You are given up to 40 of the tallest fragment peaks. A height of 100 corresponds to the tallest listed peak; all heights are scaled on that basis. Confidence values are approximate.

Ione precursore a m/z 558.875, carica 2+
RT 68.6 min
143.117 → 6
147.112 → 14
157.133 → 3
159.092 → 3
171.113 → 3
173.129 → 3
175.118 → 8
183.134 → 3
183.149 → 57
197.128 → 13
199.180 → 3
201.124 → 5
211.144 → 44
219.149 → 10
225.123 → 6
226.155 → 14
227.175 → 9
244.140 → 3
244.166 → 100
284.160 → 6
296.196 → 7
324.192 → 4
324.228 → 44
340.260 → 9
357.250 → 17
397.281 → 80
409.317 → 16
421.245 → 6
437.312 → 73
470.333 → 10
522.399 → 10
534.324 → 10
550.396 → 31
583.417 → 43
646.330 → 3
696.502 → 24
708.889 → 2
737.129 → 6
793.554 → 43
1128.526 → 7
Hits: {"[Gln->pyro-Glu]-QLVPLLLIPK": "almost certain"}
Mods: cyclisation to pyroglutamate on the N-terminus
Elemental formula: C56H97N11O12
Monoisotopic mass: 1115.7318 Da
Explained intensity: 87%
Bonds covered: 8 of 9
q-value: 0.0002
Observed mass: 1115.735 Da
Ion assignments:
143.117 → 6 [none]
147.112 → 14 [y1+]
157.133 → 3 [none]
159.092 → 3 [none]
171.113 → 3 [none]
173.129 → 3 [none]
175.118 → 8 [none]
183.134 → 3 [none]
183.149 → 57 [internal-PL-CO]
197.128 → 13 [a2+]
199.180 → 3 [internal-LL-CO]
201.124 → 5 [none]
211.144 → 44 [internal-PL]
219.149 → 10 [none]
225.123 → 6 [b2+]
226.155 → 14 [y2-H2O+]
227.175 → 9 [internal-LL]
244.140 → 3 [none]
244.166 → 100 [y2+]
284.160 → 6 [none]
296.196 → 7 [a3+]
324.192 → 4 [b3+]
324.228 → 44 [internal-PLL]
340.260 → 9 [internal-LLL]
357.250 → 17 [y3+]
397.281 → 80 [y7++]
409.317 → 16 [none]
421.245 → 6 [b4+]
437.312 → 73 [internal-PLLL]
470.333 → 10 [y4+]
522.399 → 10 [none]
534.324 → 10 [b5+]
550.396 → 31 [internal-PLLLI]
583.417 → 43 [y5+]
646.330 → 3 [none]
696.502 → 24 [y6+]
708.889 → 2 [none]
737.129 → 6 [none]
793.554 → 43 [y7+]
1128.526 → 7 [none]

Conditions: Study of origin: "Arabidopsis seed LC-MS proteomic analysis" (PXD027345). Material from Arabidopsis thaliana was analysed. The sample: strain: Columbia-0; material: germinating seeds; genotype: wild type; extract: total protein, chloroform/methanol precipitation, tryptic digest. Digestion protease: trypsin. Instrument used: Q Exactive HF. Fragmentation used: HCD.